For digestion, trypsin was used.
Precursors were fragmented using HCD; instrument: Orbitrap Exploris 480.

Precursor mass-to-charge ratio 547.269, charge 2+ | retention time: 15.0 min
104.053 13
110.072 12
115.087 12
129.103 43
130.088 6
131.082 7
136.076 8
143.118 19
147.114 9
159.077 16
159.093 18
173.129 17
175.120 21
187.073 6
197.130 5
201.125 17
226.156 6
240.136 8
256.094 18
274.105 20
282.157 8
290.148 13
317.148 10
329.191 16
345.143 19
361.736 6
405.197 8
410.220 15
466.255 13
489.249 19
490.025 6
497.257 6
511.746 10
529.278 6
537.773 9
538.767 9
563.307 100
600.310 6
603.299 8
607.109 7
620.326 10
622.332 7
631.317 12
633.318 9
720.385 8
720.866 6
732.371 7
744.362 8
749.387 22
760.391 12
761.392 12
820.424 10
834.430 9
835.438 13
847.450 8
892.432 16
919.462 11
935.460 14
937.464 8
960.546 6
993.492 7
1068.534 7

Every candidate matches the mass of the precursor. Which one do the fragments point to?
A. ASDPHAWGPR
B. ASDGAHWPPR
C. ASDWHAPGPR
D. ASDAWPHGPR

Selected: D, ASDAWPHGPR. Matched b and y ions by option: 7 for A, 6 for B, 7 for C and 12 for D.

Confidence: 0.99
What each peak is:
m/z 110.072: imm H
m/z 131.082: a2
m/z 159.077: b2
m/z 159.093: imm W
m/z 175.120: y1
m/z 187.073: DA internal
m/z 256.094: b3-H2O
m/z 274.105: b3
m/z 282.157: y5^2
m/z 317.148: a4
m/z 329.191: y3
m/z 345.143: b4
m/z 466.255: y4
m/z 511.746: y9^2
m/z 563.307: y5
m/z 749.387: y6
m/z 820.424: y7
m/z 935.460: y8